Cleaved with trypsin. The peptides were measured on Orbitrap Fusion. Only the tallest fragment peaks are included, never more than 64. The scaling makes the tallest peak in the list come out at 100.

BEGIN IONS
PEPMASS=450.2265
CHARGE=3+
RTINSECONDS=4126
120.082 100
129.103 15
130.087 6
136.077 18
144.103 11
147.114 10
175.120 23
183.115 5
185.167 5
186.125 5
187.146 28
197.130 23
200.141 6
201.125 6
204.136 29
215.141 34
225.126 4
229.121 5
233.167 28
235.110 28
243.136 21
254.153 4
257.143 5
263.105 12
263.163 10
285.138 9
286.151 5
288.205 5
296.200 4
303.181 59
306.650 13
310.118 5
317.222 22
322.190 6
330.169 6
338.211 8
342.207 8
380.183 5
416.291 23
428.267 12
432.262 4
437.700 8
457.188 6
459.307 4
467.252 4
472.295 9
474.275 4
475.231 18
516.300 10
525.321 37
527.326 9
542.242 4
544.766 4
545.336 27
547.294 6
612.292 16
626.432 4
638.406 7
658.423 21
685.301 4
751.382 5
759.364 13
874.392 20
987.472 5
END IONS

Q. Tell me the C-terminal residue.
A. Residue: arginine (R).

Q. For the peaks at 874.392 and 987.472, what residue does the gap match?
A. The gap equals 113.080 and corresponds to leucine or isoleucine (L/I), which has a residue mass of 113.084.

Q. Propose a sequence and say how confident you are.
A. FLTLDFHGDQR
Certainty: confident, 99%

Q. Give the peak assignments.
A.
mz,ion
120.082,imm(F)
175.120,y1
233.167,a2
286.151,y2-NH3
303.181,y2
306.650,y5^2+
310.118,internal HGD
330.169,internal TLD
380.183,y6^2+
437.700,y7^2+
457.188,internal DFHG
475.231,y4
544.766,y9^2+
612.292,y5
759.364,y6
874.392,y7
987.472,y8